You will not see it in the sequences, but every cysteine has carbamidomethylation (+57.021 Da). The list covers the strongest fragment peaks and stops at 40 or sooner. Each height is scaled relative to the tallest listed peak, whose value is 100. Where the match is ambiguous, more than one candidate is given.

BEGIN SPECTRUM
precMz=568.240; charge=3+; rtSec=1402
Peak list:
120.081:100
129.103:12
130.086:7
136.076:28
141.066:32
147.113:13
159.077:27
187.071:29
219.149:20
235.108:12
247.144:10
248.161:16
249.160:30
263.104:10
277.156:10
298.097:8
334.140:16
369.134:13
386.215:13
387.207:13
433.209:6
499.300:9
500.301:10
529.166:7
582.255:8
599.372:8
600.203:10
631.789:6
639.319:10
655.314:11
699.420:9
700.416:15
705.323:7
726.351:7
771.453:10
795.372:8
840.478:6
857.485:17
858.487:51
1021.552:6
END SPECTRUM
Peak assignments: no ion series assigned
Plausible peptides: unidentified
Precursor neutral mass: 1701.698 Da

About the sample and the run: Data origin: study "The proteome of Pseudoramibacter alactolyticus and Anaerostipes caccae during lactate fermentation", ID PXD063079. The study's record names Anaerostipes caccae and Pseudoramibacter alactolyticus. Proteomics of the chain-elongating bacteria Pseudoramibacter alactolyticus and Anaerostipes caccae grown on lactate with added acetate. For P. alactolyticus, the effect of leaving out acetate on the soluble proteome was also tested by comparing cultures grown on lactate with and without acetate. Recorded for this sample: material: cells; time: mid-exponential phase. The peptides come from proteins digested with trypsin. These are HCD spectra acquired on Q Exactive.